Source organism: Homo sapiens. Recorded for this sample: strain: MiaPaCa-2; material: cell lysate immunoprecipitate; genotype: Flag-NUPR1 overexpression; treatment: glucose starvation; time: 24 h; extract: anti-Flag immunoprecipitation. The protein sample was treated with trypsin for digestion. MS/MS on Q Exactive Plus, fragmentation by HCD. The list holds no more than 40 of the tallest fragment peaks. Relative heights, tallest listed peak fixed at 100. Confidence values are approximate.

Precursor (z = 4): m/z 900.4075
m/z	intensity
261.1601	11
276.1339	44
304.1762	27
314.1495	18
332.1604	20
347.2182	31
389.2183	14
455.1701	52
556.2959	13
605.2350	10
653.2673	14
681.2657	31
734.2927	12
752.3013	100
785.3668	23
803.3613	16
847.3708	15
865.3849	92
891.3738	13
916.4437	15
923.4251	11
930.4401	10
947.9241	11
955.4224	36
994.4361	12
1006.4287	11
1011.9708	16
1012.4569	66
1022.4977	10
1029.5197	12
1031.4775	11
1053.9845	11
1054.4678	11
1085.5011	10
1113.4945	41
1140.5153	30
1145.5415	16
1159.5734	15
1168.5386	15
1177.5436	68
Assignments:
* 304.1762 = b2 +FR
* 455.1701 = b3 +C[Trioxidation]
* 681.2657 = b5 +PE
* 752.3013 = b6 +A
* 865.3849 = b7 +L
* 1012.4569 = b8 +F
* 1140.5153 = b9 +Q
* 734.2927 = b6-H2O
* 847.3708 = b7-H2O
* 994.4361 = b8-H2O
* 653.2673 = a5
* 261.1601 = internal-LF
* 276.1339 = internal-FQ
* 389.2183 = internal-LFQ
What it could be:
1) FRC[Trioxidation]PEALFQPC[Carbamidomethyl]FLGMESC[Carbamidomethyl]GIHETTFNSIMK (40%)
Observed mass: 3597.601 Da